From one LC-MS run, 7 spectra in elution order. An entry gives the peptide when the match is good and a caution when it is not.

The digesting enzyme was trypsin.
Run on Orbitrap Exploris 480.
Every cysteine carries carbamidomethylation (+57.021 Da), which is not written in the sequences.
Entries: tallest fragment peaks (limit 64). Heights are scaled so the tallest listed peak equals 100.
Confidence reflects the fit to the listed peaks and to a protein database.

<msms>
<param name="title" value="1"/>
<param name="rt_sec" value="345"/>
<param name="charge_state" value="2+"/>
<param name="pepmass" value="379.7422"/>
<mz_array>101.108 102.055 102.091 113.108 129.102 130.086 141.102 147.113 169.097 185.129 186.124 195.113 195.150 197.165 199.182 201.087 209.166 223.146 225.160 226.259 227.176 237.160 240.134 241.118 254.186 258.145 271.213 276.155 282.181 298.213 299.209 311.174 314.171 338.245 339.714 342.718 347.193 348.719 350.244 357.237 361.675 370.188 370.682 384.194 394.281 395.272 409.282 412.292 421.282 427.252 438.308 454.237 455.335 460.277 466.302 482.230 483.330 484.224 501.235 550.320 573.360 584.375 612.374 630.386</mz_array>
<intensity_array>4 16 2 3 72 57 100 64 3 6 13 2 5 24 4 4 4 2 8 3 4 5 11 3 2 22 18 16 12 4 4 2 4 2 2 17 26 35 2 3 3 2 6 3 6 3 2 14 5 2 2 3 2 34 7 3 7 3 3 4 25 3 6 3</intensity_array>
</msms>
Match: KVALAEK
Conf.: very low, 30%
Alternative assignments: KAVLAEK [very low, 30%]
The fragments do not clearly separate these candidates.
Peaks accounted for under the best match: a1 = 101.108 | immonium E = 102.055 | y1-H2O = 129.102 | y1-NH3 = 130.086 | y1 = 147.113 | int AL = 185.129 | int AE = 201.087 | y2-H2O = 258.145 | a3 = 271.213 | y2 = 276.155 | b3-NH3 = 282.181 | b3 = 299.209 | int LAE = 314.171 | y3 = 347.193 | b4-H2O = 394.281 | b4 = 412.292 | a5 = 455.335 | y4 = 460.277 | b5-NH3 = 466.302 | b5 = 483.330 | a6 = 584.375 | b6 = 612.374 | y6 = 630.386

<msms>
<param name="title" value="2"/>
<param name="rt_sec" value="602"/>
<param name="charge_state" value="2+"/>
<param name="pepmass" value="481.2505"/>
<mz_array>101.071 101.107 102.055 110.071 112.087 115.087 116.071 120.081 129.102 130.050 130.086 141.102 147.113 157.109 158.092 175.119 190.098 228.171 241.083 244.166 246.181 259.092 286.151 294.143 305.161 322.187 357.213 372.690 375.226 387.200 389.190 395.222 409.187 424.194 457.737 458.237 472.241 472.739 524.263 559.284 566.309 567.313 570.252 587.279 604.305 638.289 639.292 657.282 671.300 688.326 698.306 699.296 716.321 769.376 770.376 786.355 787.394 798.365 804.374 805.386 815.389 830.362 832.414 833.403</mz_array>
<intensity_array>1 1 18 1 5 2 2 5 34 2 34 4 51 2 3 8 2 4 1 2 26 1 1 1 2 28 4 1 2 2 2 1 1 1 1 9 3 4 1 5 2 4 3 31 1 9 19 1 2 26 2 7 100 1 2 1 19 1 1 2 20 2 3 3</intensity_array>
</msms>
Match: RETAEEVK
Conf.: high, 99%
Alternative assignments: none found
Calculated mass: 960.4876 Da | Precursor mass error: -1.2 ppm | Cleavages seen: 7 of 7
Peaks accounted for: immonium K = 101.107 | immonium E = 102.055 | immonium R-NH3 = 112.087 | y1-H2O = 129.102 | y1-NH3 = 130.086 | y1 = 147.113 | y2-H2O = 228.171 | int EE-H2O = 241.083 | y2 = 246.181 | int EE = 259.092 | b2 = 286.151 | b5^2 = 294.143 | y3-H2O = 357.213 | y3 = 375.226 | b3 = 387.200 | b4 = 458.237 | prec-H2O^2 = 472.241 | prec-NH3^2 = 472.739 | a5 = 559.284 | b5-NH3 = 570.252 | b5 = 587.279 | a6 = 688.326 | b6-H2O = 698.306 | b6-NH3 = 699.296 | b6 = 716.321 | a7 = 787.394 | b7-NH3 = 798.365 | y7 = 805.386 | b7 = 815.389

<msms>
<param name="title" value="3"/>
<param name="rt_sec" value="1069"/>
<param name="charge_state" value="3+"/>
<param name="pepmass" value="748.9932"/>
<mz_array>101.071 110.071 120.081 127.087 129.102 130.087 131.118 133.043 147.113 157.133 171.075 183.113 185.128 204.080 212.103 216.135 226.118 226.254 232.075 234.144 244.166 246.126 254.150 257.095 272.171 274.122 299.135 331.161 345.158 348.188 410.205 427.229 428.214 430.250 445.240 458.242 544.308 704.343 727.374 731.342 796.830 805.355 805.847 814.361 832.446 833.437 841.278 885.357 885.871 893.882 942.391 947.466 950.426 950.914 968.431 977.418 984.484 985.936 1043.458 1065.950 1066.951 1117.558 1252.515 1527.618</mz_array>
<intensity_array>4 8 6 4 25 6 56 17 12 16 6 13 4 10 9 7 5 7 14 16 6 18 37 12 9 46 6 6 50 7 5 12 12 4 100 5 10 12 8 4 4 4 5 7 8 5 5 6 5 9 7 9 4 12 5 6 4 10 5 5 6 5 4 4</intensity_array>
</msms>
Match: LCALCAGDDQGLDKCVPNSK, carrying an aluminium ion in place of three protons (+23.958 Da) at an undetermined site
Conf.: fairly high, 90%
Alternative assignments: none found
Peaks accounted for: immonium Q = 101.071 | y1-H2O = 129.102 | y1-NH3 = 130.087 | immonium C(cam) = 133.043 | y1 = 147.113 | int AL-CO = 157.133 | int AL = 185.128 | int CA-CO = 204.080 | int PN = 212.103 | y2-H2O = 216.135 | int CA = 232.075 | y2 = 234.144 | a2 = 246.126 | b2 = 274.122 | int PNS = 299.135 | y3-NH3 = 331.161 | b3 = 345.158 | y3 = 348.188 | y4-H2O = 427.229 | y4-NH3 = 428.214 | a4 = 430.250 | y4 = 445.240 | b4 = 458.242 | y5 = 544.308 | y6 = 704.343 | y15-H2O^2 = 805.355 | y15-NH3^2 = 805.847 | y15^2 = 814.361 | y7 = 832.446 | y16-H2O^2 = 885.357 | y16-NH3^2 = 885.871 | y17-NH3^2 = 942.391 | y8 = 947.466 | y17^2 = 950.914 | y18-H2O^2 = 977.418 | y10 = 1117.558

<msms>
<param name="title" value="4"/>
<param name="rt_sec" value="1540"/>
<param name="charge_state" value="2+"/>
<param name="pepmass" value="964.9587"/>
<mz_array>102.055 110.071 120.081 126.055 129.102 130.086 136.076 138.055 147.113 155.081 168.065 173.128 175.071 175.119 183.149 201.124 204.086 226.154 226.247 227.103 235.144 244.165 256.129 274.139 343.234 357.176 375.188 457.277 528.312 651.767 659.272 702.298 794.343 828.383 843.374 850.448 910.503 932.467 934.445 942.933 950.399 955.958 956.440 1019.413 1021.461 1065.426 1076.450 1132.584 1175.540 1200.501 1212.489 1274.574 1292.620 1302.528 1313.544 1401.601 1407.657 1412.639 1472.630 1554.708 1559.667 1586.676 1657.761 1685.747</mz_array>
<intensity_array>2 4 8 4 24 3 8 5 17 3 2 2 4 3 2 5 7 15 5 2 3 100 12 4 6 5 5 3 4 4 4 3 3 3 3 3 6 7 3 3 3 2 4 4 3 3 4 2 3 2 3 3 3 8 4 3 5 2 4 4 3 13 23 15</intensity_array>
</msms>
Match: SSVTFDCSLGPEVANVPK with a sodium ion in place of a proton (+21.982 Da); the site is not settled
Conf.: fairly high, 90%
Alternative assignments: none found
Peaks accounted for: immonium E = 102.055 | immonium F = 120.081 | y1-H2O = 129.102 | y1-NH3 = 130.086 | y1 = 147.113 | int GP = 155.081 | int VT-CO = 173.128 | b2 = 175.071 | int VT = 201.124 | y2-H2O = 226.154 | int PE = 227.103 | y2 = 244.165 | b3-H2O = 256.129 | b3 = 274.139 | y3 = 343.234 | b4-H2O = 357.176 | b4 = 375.188 | y4 = 457.277 | y5 = 528.312 | b6 = 659.272 | y15^2 = 828.383 | y9 = 910.503 | prec-H2O^2 = 955.958 | prec-NH3^2 = 956.440 | b9 = 1019.413 | b12 = 1302.528 | b13 = 1401.601 | y13 = 1407.657 | b14 = 1472.630 | y14 = 1554.708 | b15 = 1586.676 | b16 = 1685.747

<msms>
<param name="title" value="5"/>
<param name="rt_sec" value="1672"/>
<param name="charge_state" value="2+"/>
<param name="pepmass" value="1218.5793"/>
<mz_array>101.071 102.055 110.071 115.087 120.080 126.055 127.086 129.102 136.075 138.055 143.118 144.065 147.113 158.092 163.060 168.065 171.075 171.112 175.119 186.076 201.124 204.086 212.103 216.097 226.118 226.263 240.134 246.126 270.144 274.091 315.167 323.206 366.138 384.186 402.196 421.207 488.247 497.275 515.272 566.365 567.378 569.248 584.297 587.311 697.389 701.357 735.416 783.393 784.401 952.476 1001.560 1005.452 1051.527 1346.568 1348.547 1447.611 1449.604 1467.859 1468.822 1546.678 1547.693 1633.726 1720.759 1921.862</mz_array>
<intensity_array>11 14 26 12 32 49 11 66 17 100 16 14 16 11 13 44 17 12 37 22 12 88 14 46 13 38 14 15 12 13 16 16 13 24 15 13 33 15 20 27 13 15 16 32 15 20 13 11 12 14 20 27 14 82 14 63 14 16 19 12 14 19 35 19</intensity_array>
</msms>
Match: SQVSLSLSSLTPEDSATYYCAR picked at isotope +1
Conf.: fairly high, 90%
Alternative assignments: none found
Calculated mass: 2434.1322 Da | Cleavages seen: 8 of 21
Peaks accounted for: immonium Q = 101.071 | immonium E = 102.055 | immonium Y = 136.075 | y1-NH3 = 158.092 | y1 = 175.119 | b2 = 216.097 | b3 = 315.167 | b4-H2O = 384.186 | b4 = 402.196 | b5-H2O = 497.275 | y4 = 569.248 | b6-H2O = 584.297 | b7-H2O = 697.389 | y13 = 1546.678 | y13 isotope = 1547.693 | y14 = 1633.726 | y15 = 1720.759

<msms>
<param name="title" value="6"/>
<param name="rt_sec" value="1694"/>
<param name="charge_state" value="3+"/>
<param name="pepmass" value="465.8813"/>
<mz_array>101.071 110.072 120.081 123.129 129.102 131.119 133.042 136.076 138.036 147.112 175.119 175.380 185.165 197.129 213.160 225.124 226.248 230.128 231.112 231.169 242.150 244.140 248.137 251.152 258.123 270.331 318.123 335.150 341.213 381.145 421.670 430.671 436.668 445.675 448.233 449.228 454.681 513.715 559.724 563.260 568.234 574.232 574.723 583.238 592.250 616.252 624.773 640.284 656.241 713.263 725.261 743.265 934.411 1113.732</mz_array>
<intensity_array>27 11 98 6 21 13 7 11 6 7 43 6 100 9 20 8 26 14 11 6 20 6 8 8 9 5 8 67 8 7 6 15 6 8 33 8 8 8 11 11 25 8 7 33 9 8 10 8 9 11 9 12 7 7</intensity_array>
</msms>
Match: VLQFFSSDICR plus an aluminium ion in place of three protons (+23.958 Da), site not determined
Conf.: fairly high, 90%
Alternative assignments: none found
Peaks accounted for: immonium Q = 101.071 | immonium F = 120.081 | immonium C(cam) = 133.042 | y1 = 175.119 | a2 = 185.165 | b2 = 213.160 | int LQ = 242.150 | y2-NH3 = 318.123 | y2 = 335.150 | y6^2 = 381.145 | y7-H2O^2 = 445.675 | y3 = 448.233 | y7^2 = 454.681 | y9-H2O^2 = 583.238 | y9^2 = 592.250 | y5-H2O = 656.241 | y6-H2O = 743.265

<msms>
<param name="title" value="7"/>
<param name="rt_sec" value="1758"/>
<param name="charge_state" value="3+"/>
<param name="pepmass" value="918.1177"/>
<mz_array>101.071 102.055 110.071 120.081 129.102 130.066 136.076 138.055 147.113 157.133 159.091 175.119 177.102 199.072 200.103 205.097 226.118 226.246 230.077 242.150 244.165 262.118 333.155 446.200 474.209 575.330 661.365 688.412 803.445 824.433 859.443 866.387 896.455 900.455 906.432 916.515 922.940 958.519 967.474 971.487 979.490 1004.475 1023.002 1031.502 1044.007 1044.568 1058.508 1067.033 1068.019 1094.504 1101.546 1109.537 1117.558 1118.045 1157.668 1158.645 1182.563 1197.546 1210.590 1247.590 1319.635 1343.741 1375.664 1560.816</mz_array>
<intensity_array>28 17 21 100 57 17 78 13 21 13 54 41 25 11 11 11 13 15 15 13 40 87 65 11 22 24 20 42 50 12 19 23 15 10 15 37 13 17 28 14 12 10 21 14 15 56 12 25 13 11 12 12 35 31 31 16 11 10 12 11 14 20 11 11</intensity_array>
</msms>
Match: FNAWTAQTN[+0.9840]SASEWLQIDLGSQKR
Conf.: fairly high, 90%
Alternative assignments: FNAWTAQ[+0.9840]TNSASEWLQIDLGSQKR [very low, 5%]
Positional isomers that this scan does not fully resolve.
Calculated mass: 2751.3253 Da | Precursor mass error: +2.2 ppm | Cleavages seen: 15 of 23
Peaks accounted for under the best match: immonium Q = 101.071 | immonium E = 102.055 | immonium F = 120.081 | immonium W = 159.091 | y1 = 175.119 | int AQ = 200.103 | int LQ = 242.150 | b2 = 262.118 | b3 = 333.155 | y5 = 575.330 | y6 = 688.412 | y7 = 803.445 | y15^2 = 859.443 | y8 = 916.515 | y17^2 = 967.474 | y18-NH3^2 = 1023.002 | y18^2 = 1031.502 | y9 = 1044.568 | y19-NH3^2 = 1058.508 | y19^2 = 1067.033 | y20^2 = 1117.558 | y10 = 1157.668 | y21^2 = 1210.590 | y11 = 1343.741